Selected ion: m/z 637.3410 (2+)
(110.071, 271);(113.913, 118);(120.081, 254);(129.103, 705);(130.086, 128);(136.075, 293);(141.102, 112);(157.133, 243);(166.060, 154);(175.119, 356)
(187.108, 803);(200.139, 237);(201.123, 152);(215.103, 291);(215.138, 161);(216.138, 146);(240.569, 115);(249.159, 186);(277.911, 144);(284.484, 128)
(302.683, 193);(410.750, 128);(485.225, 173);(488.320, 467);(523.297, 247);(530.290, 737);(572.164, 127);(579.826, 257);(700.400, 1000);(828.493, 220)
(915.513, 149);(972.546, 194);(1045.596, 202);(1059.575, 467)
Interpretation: DVSGSKPDLSLR
Estimated probability: 99%
Modified residues: none; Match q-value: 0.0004; Protein: Glutaminyl-peptide cyclotransferase (Qpct, Q9CYK2); Protein's organism: Mus musculus; Order not fixed by the main ion series: P7-D8, L9-L11
Ion assignments: 175.12 y1 | 187.11 a2 | 201.12 int(LS) | 215.10 b2 | 216.14 int(SK) | 485.23 b10-17^2+ | 488.32 y4 | 530.29 y10^2+ | 579.83 y11^2+ | 700.40 y6 | 828.49 y7 | 915.51 y8 | 972.55 y9 | 1059.58 y10

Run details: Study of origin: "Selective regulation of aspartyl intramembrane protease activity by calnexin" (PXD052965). organism=Mus musculus. Experimental condition: material: testis; treatment: immunoprecipitation with anti-SPPL2c beads; extract: 0.5% DDM lysate, on-bead tryptic digest. The peptides come from proteins digested with trypsin. Which instrument? Q Exactive HF.